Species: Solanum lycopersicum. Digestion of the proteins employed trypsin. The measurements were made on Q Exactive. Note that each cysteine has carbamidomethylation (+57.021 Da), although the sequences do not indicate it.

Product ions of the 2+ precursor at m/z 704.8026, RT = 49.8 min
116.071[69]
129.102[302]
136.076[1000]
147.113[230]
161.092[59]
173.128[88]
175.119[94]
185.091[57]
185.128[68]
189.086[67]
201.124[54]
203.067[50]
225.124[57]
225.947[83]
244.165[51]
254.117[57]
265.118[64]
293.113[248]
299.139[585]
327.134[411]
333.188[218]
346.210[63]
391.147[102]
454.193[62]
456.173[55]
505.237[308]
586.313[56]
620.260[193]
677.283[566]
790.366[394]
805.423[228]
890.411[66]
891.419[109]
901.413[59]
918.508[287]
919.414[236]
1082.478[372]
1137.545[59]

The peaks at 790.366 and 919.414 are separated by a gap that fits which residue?
A residue mass of 129.043, that of glutamate (E), matches the observed gap of 129.048.

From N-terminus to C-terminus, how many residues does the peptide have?
The peptide has 12 residues.

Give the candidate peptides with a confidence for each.
YYYEIGN(deam)GDSAR
Match probability: 99%
Runners-up: -

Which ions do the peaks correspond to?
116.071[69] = n/a
129.102[302] = n/a
136.076[1000] = immonium Y
147.113[230] = n/a
161.092[59] = n/a
173.128[88] = n/a
175.119[94] = y1
185.091[57] = n/a
185.128[68] = n/a
189.086[67] = n/a
201.124[54] = n/a
203.067[50] = internal-DS
225.124[57] = n/a
225.947[83] = n/a
244.165[51] = n/a
254.117[57] = n/a
265.118[64] = internal-YE-CO
293.113[248] = internal-YE
299.139[585] = a2
327.134[411] = b2
333.188[218] = y3
346.210[63] = n/a
391.147[102] = n/a
454.193[62] = n/a
456.173[55] = internal-YYE
505.237[308] = y5
586.313[56] = n/a
620.260[193] = y6
677.283[566] = y7
790.366[394] = y8
805.423[228] = n/a
890.411[66] = n/a
891.419[109] = n/a
901.413[59] = y9-H2O
918.508[287] = n/a
919.414[236] = y9
1082.478[372] = y10
1137.545[59] = n/a

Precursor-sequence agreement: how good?
The theoretical m/z is 704.8044, which gives an error of -2.6 ppm.